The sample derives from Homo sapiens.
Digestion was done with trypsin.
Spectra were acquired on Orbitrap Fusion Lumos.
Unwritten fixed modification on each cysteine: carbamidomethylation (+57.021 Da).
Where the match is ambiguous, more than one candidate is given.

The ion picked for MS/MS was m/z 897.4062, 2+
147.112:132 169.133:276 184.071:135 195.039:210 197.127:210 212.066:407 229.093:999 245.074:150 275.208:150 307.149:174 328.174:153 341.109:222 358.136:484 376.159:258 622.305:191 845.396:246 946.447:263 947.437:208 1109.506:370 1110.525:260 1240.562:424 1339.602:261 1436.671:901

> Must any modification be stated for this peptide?
Nope.

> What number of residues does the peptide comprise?
Residue count: 14.

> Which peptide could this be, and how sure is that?
NNEPVMYTYDEYKK
P(correct): 0.99

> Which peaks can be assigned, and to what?
y1 at 147.112 | y2 at 275.208 | y6 at 845.396 | y7 at 946.447 | y8 at 1109.506 | y9 at 1240.562 | y10 at 1339.602 | y11 at 1436.671 | b2 at 229.093 | b3 at 358.136 | b2-NH3 at 212.066 | b3-NH3 at 341.109 | internal PV-CO at 169.133 | internal PV at 197.127 | internal DE at 245.074

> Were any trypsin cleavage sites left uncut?
Yes, 1; the enzyme did not cut after K13.